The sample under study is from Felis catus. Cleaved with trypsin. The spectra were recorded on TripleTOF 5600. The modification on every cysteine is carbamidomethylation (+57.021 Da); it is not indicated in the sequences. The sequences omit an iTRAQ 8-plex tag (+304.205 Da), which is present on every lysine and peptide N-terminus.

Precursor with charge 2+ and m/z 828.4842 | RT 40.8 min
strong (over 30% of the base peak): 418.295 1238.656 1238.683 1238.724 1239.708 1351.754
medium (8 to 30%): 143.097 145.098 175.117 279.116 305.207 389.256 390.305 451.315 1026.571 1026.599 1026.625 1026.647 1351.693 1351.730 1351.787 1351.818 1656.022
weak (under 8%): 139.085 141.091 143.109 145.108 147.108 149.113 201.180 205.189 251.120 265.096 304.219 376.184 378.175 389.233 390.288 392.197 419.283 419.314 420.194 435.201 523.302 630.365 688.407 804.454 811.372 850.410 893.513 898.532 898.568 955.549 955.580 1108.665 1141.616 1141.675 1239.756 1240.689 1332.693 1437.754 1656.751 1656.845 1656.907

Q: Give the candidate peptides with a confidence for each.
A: IPDAGPILADTLR (0.99)

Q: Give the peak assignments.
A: 175.117 [y1], 389.256 [y3], 390.305 [a1], 418.295 [b1], 630.365 [b3], 688.407 [y6], 898.532 [y8], 955.549 [y9], 1026.599 [y10], 1141.616 [y11], 1238.683 [y12]

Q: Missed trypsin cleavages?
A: No missed sites.

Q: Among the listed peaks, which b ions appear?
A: b1 and b3.